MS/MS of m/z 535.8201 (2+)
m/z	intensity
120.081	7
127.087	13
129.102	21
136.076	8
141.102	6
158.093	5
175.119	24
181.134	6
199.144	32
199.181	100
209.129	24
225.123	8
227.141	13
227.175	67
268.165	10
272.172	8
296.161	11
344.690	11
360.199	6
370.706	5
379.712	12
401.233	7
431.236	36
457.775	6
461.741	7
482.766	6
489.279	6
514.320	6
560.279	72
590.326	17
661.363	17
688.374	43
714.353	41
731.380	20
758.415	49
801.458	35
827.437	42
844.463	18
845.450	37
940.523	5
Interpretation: unassigned
Neutral mass: 1069.626 Da

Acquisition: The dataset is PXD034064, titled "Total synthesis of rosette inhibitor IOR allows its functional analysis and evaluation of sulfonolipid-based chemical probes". For digestion, trypsin was used.